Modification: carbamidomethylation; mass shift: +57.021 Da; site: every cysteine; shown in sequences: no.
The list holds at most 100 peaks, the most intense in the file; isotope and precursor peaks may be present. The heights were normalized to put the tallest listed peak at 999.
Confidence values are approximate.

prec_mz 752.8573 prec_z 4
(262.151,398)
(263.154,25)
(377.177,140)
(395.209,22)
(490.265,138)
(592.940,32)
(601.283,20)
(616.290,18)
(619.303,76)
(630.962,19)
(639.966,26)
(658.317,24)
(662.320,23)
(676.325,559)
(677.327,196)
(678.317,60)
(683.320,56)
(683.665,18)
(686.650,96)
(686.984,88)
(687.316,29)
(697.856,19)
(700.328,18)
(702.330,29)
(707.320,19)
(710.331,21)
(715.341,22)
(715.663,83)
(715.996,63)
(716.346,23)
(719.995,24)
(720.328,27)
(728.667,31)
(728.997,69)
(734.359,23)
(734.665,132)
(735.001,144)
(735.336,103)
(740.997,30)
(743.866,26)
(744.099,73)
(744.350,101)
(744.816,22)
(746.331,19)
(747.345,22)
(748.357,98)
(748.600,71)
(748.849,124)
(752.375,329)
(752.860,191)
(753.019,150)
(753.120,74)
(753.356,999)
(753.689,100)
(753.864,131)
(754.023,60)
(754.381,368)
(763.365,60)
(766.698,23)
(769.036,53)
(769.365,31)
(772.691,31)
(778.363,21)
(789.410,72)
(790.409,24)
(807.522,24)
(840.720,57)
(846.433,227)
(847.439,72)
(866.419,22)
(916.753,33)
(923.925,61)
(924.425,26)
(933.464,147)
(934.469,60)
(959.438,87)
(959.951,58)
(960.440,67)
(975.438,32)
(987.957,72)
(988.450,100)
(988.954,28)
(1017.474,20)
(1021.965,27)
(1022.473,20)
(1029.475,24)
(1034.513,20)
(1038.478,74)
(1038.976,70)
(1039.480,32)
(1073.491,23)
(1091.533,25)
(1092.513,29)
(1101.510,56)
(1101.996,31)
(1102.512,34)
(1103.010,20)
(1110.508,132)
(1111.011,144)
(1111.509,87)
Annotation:
262.15	y2+ +SR
377.18	y3+ +N(deam)
490.27	y4+ +L
619.30	y5+ +E
676.33	y6+ +G
789.41	y7+ +L
395.21	y7++
846.43	y8+ +G
933.46	y9+ +S
1034.51	y10+ +T
1091.53	y11+ +G
975.44	b9+
702.33	b13++
923.93	b17++
616.29	b17+++
959.44	b18++ +A
639.97	b18+++
987.96	b19++ +G
1038.48	b20++ +T
1110.51	b22++ +SG
778.36	b23+++ +L
658.32	y6-H2O+
1029.48	b20-H2O++
1073.49	b21-NH3++
1101.51	b22-H2O++
1102.00	b22-NH3++
748.36	prec-H2O++++
748.60	prec-NH3++++
752.86	prec++++
263.15	y2+ 13C
677.33	y6+ 13C
748.85	prec-NH3++++ 13C
790.41	y7+ 13C
847.44	y8+ 13C
924.43	b17++ 13C
934.47	y9+ 13C
988.45	b19++ 13C
988.95	b19++ 13C2
1038.98	b20++ 13C
1039.48	b20++ 13C2
1111.01	b22++ 13C
1111.51	b22++ 13C2
Peptide: VSDEREGTTKGNEKEDAAGTSGLGELN(deam)SR
Confidence in the match: 0.99
Modified residues: deamidation on N27
Formula: C119H198N38O53
Calculated monoisotopic mass: 3007.3966 Da
Mass error: +1.1 ppm
Backbone bonds with an ion: 13 of 28
From protein: G patch domain-containing protein 4 (GPATCH4, Q5T3I0)
Position in protein: 252-280
Taxon: Homo sapiens
Observed mass: 3007.400 Da

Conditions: Organism of origin: Homo sapiens. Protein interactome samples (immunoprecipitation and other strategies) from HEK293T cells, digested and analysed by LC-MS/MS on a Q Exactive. Recorded for this sample: strain: HEK293T; material: cells. Digested with trypsin. How were the ions fragmented? By HCD.